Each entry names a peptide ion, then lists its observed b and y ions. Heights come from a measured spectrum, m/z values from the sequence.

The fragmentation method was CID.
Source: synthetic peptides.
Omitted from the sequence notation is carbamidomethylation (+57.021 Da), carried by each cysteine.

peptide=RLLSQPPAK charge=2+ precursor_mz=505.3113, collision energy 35
- mass:147.113 | y:2 | ion:y1
- mass:218.150 | y:1 | ion:y2
- mass:270.192 | y:1 | ion:b2
- mass:299.687 | y:1 | ion:b5++
- mass:314.177 | y:1 | ion:y6++
- mass:315.203 | y:11 | ion:y3
- mass:348.214 | y:6 | ion:b6++
- mass:383.277 | y:6 | ion:b3
- mass:396.740 | y:3 | ion:b7++
- mass:412.255 | y:57 | ion:y4
- mass:427.261 | y:1 | ion:y8++
- mass:432.259 | y:2 | ion:b8++
- mass:470.309 | y:6 | ion:b4
- mass:540.314 | y:1 | ion:y5
- mass:598.367 | y:100 | ion:b5
- mass:627.346 | y:3 | ion:y6
- mass:695.420 | y:7 | ion:b6
- mass:740.430 | y:3 | ion:y7
- mass:792.473 | y:1 | ion:b7
- mass:853.514 | y:5 | ion:y8
- mass:863.510 | y:24 | ion:b8

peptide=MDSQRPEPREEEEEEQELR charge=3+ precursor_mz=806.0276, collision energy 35
- mass:247.075 | y:1 | ion:b2
- mass:288.203 | y:8 | ion:y2
- mass:334.107 | y:1 | ion:b3
- mass:358.163 | y:1 | ion:b6++
- mass:402.198 | y:1 | ion:y6++
- mass:417.246 | y:1 | ion:y3
- mass:462.165 | y:1 | ion:b4
- mass:471.211 | y:1 | ion:b8++
- mass:531.241 | y:1 | ion:y8++
- mass:545.304 | y:5 | ion:y4
- mass:549.261 | y:1 | ion:b9++
- mass:613.783 | y:1 | ion:b10++
- mass:618.266 | y:4 | ion:b5
- mass:660.284 | y:1 | ion:y10++
- mass:674.347 | y:4 | ion:y5
- mass:678.304 | y:4 | ion:b11++
- mass:715.319 | y:2 | ion:b6
- mass:738.334 | y:1 | ion:y11++
- mass:742.825 | y:4 | ion:b12++
- mass:786.860 | y:100 | ion:y12++
- mass:803.389 | y:1 | ion:y6
- mass:807.347 | y:1 | ion:b13++
- mass:844.362 | y:38 | ion:b7
- mass:851.382 | y:1 | ion:y13++
- mass:871.868 | y:5 | ion:b14++
- mass:899.908 | y:15 | ion:y14++
- mass:932.432 | y:4 | ion:y7
- mass:936.389 | y:8 | ion:b15++
- mass:977.959 | y:1 | ion:y15++
- mass:1041.988 | y:1 | ion:y16++
- mass:1061.475 | y:4 | ion:y8
- mass:1064.940 | y:35 | ion:b17++
- mass:1085.504 | y:1 | ion:y17++
- mass:1097.516 | y:1 | ion:b9
- mass:1143.017 | y:1 | ion:y18++
- mass:1190.517 | y:1 | ion:y9
- mass:1226.558 | y:1 | ion:b10
- mass:1319.560 | y:2 | ion:y10
- mass:1355.601 | y:1 | ion:b11
- mass:1475.661 | y:1 | ion:y11
- mass:1484.643 | y:1 | ion:b12
- mass:1742.729 | y:1 | ion:b14

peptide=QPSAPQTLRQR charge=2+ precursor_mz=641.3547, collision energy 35
- mass:226.119 | y:10 | ion:b2
- mass:303.178 | y:15 | ion:y2
- mass:313.151 | y:1 | ion:b3
- mass:384.188 | y:2 | ion:b4
- mass:401.238 | y:3 | ion:y6++
- mass:449.764 | y:8 | ion:y7++
- mass:459.279 | y:6 | ion:y3
- mass:481.241 | y:3 | ion:b5
- mass:485.283 | y:25 | ion:y8++
- mass:490.270 | y:2 | ion:b9++
- mass:528.799 | y:100 | ion:y9++
- mass:554.299 | y:51 | ion:b10++
- mass:572.363 | y:13 | ion:y4
- mass:609.299 | y:71 | ion:b6
- mass:673.410 | y:6 | ion:y5
- mass:710.347 | y:5 | ion:b7
- mass:801.469 | y:1 | ion:y6
- mass:823.431 | y:3 | ion:b8
- mass:898.522 | y:16 | ion:y7
- mass:969.559 | y:4 | ion:y8
- mass:979.532 | y:8 | ion:b9
- mass:1056.591 | y:12 | ion:y9
- mass:1107.591 | y:17 | ion:b10
- mass:1153.644 | y:4 | ion:y10

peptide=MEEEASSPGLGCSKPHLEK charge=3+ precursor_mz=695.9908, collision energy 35
- mass:195.123 | y:1 | ion:y3++
- mass:261.090 | y:15 | ion:b2
- mass:276.155 | y:1 | ion:y2
- mass:312.179 | y:2 | ion:y5++
- mass:376.227 | y:1 | ion:y6++
- mass:389.239 | y:1 | ion:y3
- mass:390.133 | y:9 | ion:b3
- mass:419.743 | y:1 | ion:y7++
- mass:499.758 | y:1 | ion:y8++
- mass:519.176 | y:8 | ion:b4
- mass:526.298 | y:1 | ion:y4
- mass:528.269 | y:3 | ion:y9++
- mass:584.811 | y:1 | ion:y10++
- mass:590.213 | y:9 | ion:b5
- mass:613.322 | y:2 | ion:y11++
- mass:623.351 | y:5 | ion:y5
- mass:661.848 | y:28 | ion:y12++
- mass:677.245 | y:7 | ion:b6
- mass:705.364 | y:21 | ion:y13++
- mass:732.311 | y:1 | ion:b14++
- mass:748.880 | y:52 | ion:y14++
- mass:751.446 | y:1 | ion:y6
- mass:764.277 | y:2 | ion:b7
- mass:784.398 | y:43 | ion:y15++
- mass:838.478 | y:1 | ion:y7
- mass:848.920 | y:59 | ion:y16++
- mass:849.367 | y:59 | ion:b16++
- mass:861.329 | y:1 | ion:b8
- mass:905.909 | y:2 | ion:b17++
- mass:913.441 | y:100 | ion:y17++
- mass:918.351 | y:1 | ion:b9
- mass:970.430 | y:2 | ion:b18++
- mass:977.962 | y:30 | ion:y18++
- mass:998.509 | y:1 | ion:y8
- mass:1031.435 | y:1 | ion:b10
- mass:1055.530 | y:2 | ion:y9
- mass:1088.456 | y:1 | ion:b11
- mass:1168.614 | y:1 | ion:y10
- mass:1225.636 | y:1 | ion:y11
- mass:1248.487 | y:1 | ion:b12
- mass:1322.688 | y:1 | ion:y12
- mass:1335.519 | y:1 | ion:b13
- mass:1409.721 | y:1 | ion:y13
- mass:1463.614 | y:1 | ion:b14

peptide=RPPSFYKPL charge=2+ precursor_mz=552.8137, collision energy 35
- mass:229.155 | y:55 | ion:y2
- mass:254.161 | y:1 | ion:b2
- mass:260.660 | y:1 | ion:y4++
- mass:293.161 | y:1 | ion:b5++
- mass:334.194 | y:1 | ion:y5++
- mass:351.214 | y:1 | ion:b3
- mass:357.250 | y:3 | ion:y3
- mass:374.692 | y:1 | ion:b6++
- mass:426.237 | y:1 | ion:y7++
- mass:438.246 | y:2 | ion:b4
- mass:438.740 | y:2 | ion:b7++
- mass:474.763 | y:1 | ion:y8++
- mass:487.266 | y:23 | ion:b8++
- mass:520.313 | y:2 | ion:y4
- mass:585.314 | y:3 | ion:b5
- mass:667.381 | y:1 | ion:y5
- mass:748.378 | y:17 | ion:b6
- mass:754.413 | y:1 | ion:y6
- mass:851.466 | y:1 | ion:y7
- mass:876.473 | y:100 | ion:b7
- mass:948.519 | y:3 | ion:y8
- mass:973.525 | y:1 | ion:b8

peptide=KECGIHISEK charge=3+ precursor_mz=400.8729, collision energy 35
- mass:147.113 | y:25 | ion:y1
- mass:182.097 | y:1 | ion:y3++
- mass:238.102 | y:1 | ion:b4++
- mass:238.639 | y:2 | ion:y4++
- mass:258.145 | y:5 | ion:b2
- mass:276.155 | y:3 | ion:y2
- mass:294.644 | y:1 | ion:b5++
- mass:307.169 | y:46 | ion:y5++
- mass:363.174 | y:87 | ion:b6++
- mass:363.187 | y:87 | ion:y3
- mass:392.222 | y:11 | ion:y7++
- mass:418.175 | y:1 | ion:b3
- mass:419.716 | y:14 | ion:b7++
- mass:463.232 | y:12 | ion:b8++
- mass:472.237 | y:34 | ion:y8++
- mass:475.197 | y:5 | ion:b4
- mass:476.271 | y:69 | ion:y4
- mass:527.753 | y:100 | ion:b9++
- mass:536.758 | y:67 | ion:y9++
- mass:588.281 | y:18 | ion:b5
- mass:613.330 | y:15 | ion:y5
- mass:725.340 | y:7 | ion:b6
- mass:726.414 | y:3 | ion:y6
- mass:783.436 | y:5 | ion:y7
- mass:838.424 | y:2 | ion:b7
- mass:925.456 | y:1 | ion:b8
- mass:943.467 | y:1 | ion:y8

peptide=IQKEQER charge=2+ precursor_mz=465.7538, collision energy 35
- mass:175.119 | y:12 | ion:y1
- mass:242.150 | y:28 | ion:b2
- mass:250.147 | y:1 | ion:b4++
- mass:281.135 | y:1 | ion:y4++
- mass:304.162 | y:4 | ion:y2
- mass:314.177 | y:1 | ion:b5++
- mass:345.182 | y:23 | ion:y5++
- mass:370.245 | y:25 | ion:b3
- mass:378.698 | y:1 | ion:b6++
- mass:409.212 | y:45 | ion:y6++
- mass:432.220 | y:15 | ion:y3
- mass:499.287 | y:7 | ion:b4
- mass:561.263 | y:33 | ion:y4
- mass:627.346 | y:3 | ion:b5
- mass:689.358 | y:100 | ion:y5
- mass:756.389 | y:10 | ion:b6
- mass:817.416 | y:3 | ion:y6